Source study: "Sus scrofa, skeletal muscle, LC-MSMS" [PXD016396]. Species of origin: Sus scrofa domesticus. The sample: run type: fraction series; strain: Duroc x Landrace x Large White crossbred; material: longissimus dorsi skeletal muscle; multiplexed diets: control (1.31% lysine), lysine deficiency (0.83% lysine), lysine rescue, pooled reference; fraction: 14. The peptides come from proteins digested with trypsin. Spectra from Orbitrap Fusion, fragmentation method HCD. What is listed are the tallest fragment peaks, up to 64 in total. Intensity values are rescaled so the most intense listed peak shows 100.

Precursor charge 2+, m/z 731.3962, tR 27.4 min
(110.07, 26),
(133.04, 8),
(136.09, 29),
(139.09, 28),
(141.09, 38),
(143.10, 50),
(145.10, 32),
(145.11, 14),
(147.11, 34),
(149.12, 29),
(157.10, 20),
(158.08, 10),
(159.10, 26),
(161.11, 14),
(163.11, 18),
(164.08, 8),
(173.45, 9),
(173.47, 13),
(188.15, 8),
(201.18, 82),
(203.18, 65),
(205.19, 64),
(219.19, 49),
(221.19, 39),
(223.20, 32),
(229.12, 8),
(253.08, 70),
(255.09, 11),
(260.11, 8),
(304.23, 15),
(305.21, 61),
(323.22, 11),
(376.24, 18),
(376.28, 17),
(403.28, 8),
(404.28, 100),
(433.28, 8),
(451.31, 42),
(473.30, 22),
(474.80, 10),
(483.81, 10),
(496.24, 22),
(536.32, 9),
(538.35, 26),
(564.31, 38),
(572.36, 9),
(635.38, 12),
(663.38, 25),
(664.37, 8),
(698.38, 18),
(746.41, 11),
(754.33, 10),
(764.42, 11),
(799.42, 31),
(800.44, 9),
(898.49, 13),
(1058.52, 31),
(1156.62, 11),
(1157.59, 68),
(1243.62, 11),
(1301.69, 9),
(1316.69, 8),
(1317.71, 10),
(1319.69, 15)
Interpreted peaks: 133.04 (C(cam) immonium); 376.28 (a1); 404.28 (b1); 451.31 (y1); 536.32 (a2); 538.35 (y2); 564.31 (b2); 635.38 (a3); 663.38 (b3); 698.38 (y3); 746.41 (b4-H2O); 764.42 (b4); 799.42 (y4); 898.49 (y5); 1058.52 (y6)
Putative peptide: [iTRAQ8plex]-VC[Carbamidomethyl]VTC[Carbamidomethyl]SK[iTRAQ8plex]
Assignment confidence: 99%
Modified residues: an iTRAQ 8-plex tag on the N-terminus, carbamidomethylation on C2, carbamidomethylation on C5 and an iTRAQ 8-plex tag on K7; Molecular formula: C47[13C]14H108N16[15N]2O18S2; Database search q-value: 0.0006; Observed mass: 1460.778 Da; Stretches of unproven order: none